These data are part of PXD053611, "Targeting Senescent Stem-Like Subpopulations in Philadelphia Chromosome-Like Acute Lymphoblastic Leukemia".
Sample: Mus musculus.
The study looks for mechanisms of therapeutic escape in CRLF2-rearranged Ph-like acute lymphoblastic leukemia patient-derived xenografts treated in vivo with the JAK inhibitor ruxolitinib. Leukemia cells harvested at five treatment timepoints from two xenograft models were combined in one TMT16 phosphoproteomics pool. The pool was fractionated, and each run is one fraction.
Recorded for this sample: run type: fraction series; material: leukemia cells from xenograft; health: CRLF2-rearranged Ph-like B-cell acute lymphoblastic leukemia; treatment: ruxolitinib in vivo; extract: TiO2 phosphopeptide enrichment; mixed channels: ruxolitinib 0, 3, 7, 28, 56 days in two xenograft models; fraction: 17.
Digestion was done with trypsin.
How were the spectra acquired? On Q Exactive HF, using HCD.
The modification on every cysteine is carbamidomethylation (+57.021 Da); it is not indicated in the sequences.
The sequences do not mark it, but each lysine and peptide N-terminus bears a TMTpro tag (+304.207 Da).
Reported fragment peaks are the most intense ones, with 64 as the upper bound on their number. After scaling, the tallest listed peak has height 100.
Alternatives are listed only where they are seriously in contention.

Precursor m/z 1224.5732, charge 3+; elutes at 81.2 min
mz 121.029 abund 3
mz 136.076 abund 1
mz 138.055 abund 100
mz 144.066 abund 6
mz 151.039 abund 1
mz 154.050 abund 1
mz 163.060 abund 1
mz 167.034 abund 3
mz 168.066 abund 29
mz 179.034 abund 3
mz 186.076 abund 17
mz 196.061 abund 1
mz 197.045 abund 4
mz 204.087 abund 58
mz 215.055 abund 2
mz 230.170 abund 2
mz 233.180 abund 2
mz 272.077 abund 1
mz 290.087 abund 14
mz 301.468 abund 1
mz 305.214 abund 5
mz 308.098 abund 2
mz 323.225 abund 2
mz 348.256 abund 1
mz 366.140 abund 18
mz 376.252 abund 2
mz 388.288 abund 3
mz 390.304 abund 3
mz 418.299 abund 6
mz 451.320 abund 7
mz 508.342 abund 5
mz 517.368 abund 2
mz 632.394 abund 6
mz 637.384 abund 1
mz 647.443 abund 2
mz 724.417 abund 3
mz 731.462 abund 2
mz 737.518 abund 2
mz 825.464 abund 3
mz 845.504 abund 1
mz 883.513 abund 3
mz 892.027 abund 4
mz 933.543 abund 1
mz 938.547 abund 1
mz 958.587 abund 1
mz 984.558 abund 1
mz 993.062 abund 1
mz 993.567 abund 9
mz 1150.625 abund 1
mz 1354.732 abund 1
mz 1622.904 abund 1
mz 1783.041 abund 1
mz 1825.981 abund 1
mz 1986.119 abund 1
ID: IVDVN[Glycan:HexNAc3Hex6NeuGc1]LTSEGK (probable, 90%)
Calculated monoisotopic mass: 3670.6838 Da; Share of listed intensity explained: 86%; From protein: Transmembrane 9 superfamily member 3 (Tm9sf3, Q9ET30); Protein positions: 168-178; Observed mass: 3670.698 Da; Residues whose order the peaks leave open: none
Peak identities:
ox HexNAc fragment 138.055
ox HexNAc fragment 144.066
ox HexNAc-2H2O 168.066
ox HexNAc-H2O 186.076
ox HexNAc 204.087
ox NeuGc-H2O 290.087
tag ion 305.214
ox NeuGc 308.098
ox HexHexNAc 366.140
a1 390.304
b1 418.299
y1 451.320
y2 508.342
b2 517.368
b3 632.394
y3 637.384
y4 724.417
b4 731.462
y5 825.464
b5 845.504
Y0²⁺ 892.027
y6 938.547
b6 958.587
Y1²⁺ 993.567
Y0 1783.041
Y1 1986.119